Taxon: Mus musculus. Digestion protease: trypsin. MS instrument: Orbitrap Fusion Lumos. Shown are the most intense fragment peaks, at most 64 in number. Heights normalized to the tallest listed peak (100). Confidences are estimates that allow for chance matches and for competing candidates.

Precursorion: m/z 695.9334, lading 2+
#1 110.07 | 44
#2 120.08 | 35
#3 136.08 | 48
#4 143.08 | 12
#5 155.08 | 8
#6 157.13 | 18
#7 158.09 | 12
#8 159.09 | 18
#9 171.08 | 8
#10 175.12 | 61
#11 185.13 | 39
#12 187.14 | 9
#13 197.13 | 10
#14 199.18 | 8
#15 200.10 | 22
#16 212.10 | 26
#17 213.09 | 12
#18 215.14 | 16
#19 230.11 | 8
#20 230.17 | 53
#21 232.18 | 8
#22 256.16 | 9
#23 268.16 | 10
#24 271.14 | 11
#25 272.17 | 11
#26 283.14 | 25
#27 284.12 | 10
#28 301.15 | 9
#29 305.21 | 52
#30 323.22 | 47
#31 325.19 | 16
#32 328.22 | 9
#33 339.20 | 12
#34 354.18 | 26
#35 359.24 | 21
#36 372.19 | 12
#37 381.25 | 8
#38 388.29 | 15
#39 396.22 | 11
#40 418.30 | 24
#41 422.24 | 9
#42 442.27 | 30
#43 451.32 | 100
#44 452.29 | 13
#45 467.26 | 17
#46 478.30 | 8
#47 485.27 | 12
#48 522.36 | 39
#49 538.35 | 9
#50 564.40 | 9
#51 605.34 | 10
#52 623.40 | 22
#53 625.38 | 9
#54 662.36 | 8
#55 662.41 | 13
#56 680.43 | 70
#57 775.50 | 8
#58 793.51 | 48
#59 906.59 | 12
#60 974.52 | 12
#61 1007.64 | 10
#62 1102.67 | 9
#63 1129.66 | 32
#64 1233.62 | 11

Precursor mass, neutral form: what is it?
Neutral mass: 1389.852 Da; formula: (m/z − 1.00728) × 2.

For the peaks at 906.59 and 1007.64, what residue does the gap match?
gap=101.05; residue=threonine (T); residue mass=101.05

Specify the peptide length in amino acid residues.
Peptide length = 11 residues.

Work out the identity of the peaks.
y1 +K[TMTpro]	451.32
y2 +A	522.36
y3 +T	623.40
y4 +G	680.43
y5 +L	793.51
y6 +L	906.59
y7 +T	1007.64
b2 +IA	185.13
b3 +A	256.16
b5 +QT	485.27
y4-18	662.41
y5-18	775.50
b5-18	467.26
a2	157.13
int(GTA-18)	212.10
int(GTA)	230.11
int(AAQ)	271.14
int(AQT-18)	283.14
int(AQT)	301.15
int(TLL)	328.22
int(AAQT)	372.19
whole tag	305.21

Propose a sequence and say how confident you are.
IAAQTLLGTAK[TMTpro] (confidence 99%)

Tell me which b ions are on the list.
b2, b3 and b5.